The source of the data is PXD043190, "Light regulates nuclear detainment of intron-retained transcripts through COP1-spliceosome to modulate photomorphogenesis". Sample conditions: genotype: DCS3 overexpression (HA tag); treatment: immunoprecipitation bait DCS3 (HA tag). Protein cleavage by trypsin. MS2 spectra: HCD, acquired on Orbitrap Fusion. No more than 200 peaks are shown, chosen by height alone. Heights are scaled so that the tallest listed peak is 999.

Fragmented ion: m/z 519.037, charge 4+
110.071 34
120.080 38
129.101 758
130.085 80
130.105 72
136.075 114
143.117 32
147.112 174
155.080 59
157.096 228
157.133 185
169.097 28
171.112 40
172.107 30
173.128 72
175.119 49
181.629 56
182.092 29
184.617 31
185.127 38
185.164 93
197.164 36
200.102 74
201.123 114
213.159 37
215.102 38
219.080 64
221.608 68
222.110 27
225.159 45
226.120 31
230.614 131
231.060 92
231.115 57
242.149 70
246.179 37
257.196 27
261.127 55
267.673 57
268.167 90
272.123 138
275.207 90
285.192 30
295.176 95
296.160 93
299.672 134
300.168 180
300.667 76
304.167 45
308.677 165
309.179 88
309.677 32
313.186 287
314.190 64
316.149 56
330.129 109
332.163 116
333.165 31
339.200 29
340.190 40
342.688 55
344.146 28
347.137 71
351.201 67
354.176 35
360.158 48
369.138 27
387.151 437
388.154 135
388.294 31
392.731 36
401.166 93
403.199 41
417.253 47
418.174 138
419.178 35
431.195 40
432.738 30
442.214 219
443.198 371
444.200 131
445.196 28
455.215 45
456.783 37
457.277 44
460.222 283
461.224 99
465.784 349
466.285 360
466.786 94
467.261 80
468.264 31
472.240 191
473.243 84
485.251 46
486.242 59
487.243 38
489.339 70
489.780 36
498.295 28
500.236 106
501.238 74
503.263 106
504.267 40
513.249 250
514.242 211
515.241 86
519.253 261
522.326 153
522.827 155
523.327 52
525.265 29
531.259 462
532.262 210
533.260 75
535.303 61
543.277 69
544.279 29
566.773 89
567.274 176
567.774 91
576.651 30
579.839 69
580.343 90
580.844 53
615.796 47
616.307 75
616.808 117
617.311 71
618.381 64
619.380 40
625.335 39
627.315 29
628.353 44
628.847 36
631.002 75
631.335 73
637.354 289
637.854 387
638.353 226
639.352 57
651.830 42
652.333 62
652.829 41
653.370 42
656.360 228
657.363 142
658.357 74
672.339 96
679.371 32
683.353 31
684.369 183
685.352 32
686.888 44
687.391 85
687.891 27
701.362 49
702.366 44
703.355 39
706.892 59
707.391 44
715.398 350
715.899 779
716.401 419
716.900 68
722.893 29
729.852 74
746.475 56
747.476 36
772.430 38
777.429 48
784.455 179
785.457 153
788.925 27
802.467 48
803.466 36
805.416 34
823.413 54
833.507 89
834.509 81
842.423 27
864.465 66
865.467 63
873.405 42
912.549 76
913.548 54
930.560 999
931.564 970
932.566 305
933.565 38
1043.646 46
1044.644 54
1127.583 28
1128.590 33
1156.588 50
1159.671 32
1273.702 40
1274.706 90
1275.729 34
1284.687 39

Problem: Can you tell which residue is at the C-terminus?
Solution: The residue is lysine (K).

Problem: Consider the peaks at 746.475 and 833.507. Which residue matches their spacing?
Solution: A gap of 87.032 fits serine (S), residue mass 87.032.

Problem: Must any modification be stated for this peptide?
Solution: Yes, report oxidation on M4.

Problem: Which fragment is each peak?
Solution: 147.112: y1; 275.207: y2; 388.294: y3; 489.339: y4; 618.381: y5; 746.475: y6; 833.507: y7; 417.253: y7^2; 930.560: y8; 465.784: y8^2; 1043.646: y9; 522.326: y9^2; 579.839: y10^2; 1273.702: y11; 637.354: y11^2; 686.888: y12^2; 715.398: y13^2; 200.102: b2; 313.186: b3; 460.222: b4; 531.259: b5; 701.362: b7; 129.101: y1-H2O; 130.085: y1-NH3; 257.196: y2-H2O; 912.549: y8-H2O; 456.783: y8-H2O^2; 628.353: y11-H2O^2; 182.092: b2-H2O; 295.176: b3-H2O; 296.160: b3-NH3; 442.214: b4-H2O; 443.198: b4-NH3; 467.261: b5-CH4SO; 513.249: b5-H2O; 580.343: b6-CH4SO; 627.315: b6-NH3; 683.353: b7-H2O; 172.107: a2; 285.192: a3; 503.263: a5; 242.149: internal AIG; 272.123: internal GVD; 330.129: internal VDD; 332.163: internal AIM[Oxidation]; 344.146: internal DDI; 387.151: internal GVDD; 403.199: internal AIM[Oxidation]A; 543.277: internal PSKET; 656.360: internal PSKETL; 130.105: y1-H2O 13C; 314.190: b3 13C; 333.165: internal AIM[Oxidation] 13C; 388.154: internal GVDD 13C; 444.200: b4-NH3 13C; 461.224: b4 13C; 466.285: y8^2 13C; 466.786: y8^2 13C2; 468.264: b5-CH4SO 13C; 504.267: a5 13C; 522.827: y9^2 13C; 523.327: y9^2 13C2; 532.262: b5 13C; 533.260: b5 13C2; 544.279: internal PSKET 13C; 619.380: y5 13C; 637.854: y11^2 13C; 638.353: y11^2 13C2; 657.363: internal PSKETL 13C; 702.366: b7 13C; 747.476: y6 13C; 834.509: y7 13C; 913.548: y8-H2O 13C; 931.564: y8 13C; 932.566: y8 13C2; 933.565: y8 13C3; 1044.644: y9 13C

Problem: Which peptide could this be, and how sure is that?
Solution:
1. QAIM[Oxidation]AIGVDDIPSKETLKK (confidence 99%)